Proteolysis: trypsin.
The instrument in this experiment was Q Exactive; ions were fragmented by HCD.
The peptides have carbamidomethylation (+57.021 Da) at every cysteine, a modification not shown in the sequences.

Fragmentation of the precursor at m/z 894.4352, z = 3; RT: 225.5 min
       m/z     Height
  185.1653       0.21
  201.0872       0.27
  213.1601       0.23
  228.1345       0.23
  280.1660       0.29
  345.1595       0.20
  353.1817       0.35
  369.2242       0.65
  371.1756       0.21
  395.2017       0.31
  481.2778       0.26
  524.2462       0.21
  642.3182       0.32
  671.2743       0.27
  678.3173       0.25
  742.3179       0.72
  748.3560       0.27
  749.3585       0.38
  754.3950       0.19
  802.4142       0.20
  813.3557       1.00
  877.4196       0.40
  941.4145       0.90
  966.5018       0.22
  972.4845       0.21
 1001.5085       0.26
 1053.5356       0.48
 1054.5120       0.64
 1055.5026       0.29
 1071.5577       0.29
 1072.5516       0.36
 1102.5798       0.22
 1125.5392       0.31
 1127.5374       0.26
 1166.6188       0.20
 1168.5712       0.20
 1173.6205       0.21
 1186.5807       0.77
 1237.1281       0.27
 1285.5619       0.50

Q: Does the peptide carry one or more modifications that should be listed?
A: Yes, report oxidation on M21.

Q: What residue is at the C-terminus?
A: R, arginine.

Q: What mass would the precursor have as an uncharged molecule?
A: It is 2680.284 Da, since (m/z − 1.00728) × 3 gives that value.

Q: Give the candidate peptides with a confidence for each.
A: GLGATVCIAEVDPICALQAAM(ox)EGYR (very high, 99%)

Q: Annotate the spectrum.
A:
395.2017 y3
524.2462 y4
671.2743 y5
742.3179 y6
813.3557 y7
941.4145 y8
1054.5120 y9
1125.5392 y10
1285.5619 y11
748.3560 y13^2
228.1345 b3
972.4845 b10
1071.5577 b11
1186.5807 b12
678.3173 y6-64
749.3585 y7-64
877.4196 y8-64
481.2778 b6-18
754.3950 b8-18
1053.5356 b11-18
1168.5712 b12-18
201.0872 internal-AE
345.1595 internal-CIA
371.1756 internal-PIC
1072.5516 b11 M+1

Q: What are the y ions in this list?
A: y3, y4, y5, y6, y7, y8, y9, y10, y11 and y13.

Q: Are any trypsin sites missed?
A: Zero.

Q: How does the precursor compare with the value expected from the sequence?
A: Calculated m/z: 894.4292; error: +6.7 ppm.

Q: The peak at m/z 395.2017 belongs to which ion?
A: Identity of m/z 395.2017: y3 - the last 3 residues (GYR), charge 1+.